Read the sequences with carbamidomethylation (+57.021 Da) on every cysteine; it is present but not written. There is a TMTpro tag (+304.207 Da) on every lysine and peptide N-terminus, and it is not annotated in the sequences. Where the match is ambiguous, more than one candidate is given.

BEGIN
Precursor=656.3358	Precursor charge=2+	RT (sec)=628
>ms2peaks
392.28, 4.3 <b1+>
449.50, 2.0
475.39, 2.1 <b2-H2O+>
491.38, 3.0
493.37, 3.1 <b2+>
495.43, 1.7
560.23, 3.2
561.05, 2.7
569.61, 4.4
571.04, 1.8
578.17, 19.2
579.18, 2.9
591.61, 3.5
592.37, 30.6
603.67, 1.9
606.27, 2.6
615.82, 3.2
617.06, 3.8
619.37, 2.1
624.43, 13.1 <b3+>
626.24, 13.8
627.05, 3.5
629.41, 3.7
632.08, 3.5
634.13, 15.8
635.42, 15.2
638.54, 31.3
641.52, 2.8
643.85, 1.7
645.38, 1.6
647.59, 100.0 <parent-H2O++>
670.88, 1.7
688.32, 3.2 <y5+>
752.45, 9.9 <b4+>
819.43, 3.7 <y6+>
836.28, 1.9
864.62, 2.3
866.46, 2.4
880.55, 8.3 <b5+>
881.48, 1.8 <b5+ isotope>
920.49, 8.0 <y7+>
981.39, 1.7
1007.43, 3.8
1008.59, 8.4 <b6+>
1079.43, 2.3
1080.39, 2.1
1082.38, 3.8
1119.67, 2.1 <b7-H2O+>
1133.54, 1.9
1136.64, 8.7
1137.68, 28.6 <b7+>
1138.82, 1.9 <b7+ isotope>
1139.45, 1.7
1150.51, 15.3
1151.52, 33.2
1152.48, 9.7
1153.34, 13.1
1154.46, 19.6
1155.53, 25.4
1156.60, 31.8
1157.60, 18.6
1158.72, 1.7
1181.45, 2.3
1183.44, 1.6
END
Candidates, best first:
#1 STMQQQER [99%]
Molecular formula: C46[13C]7H91N15[15N]2O19S
Monoisotopic mass: 1310.6573 Da
Bonds covered: 7 of 7
Source protein: RB1-inducible coiled-coil protein 1 (RB1CC1, Q8TDY2)
Residues: 1356-1363
Measured neutral mass: 1310.657 Da
Order taken from the database: none

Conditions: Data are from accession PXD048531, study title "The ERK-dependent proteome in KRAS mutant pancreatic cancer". The sample derives from Homo sapiens. Conditions of this sample: material: cultured cells; health: pancreatic ductal adenocarcinoma (KRAS mutant); extract: total peptides (global proteome); multiplexed conditions: SCH772984 1 uM vs vehicle (DMSO), 1 h and 24 h; fraction: 8. Digestion enzyme: trypsin. Instrument: Orbitrap Fusion Lumos; fragmentation: CID. Expect fragment mass errors of up to 0.5 m/z.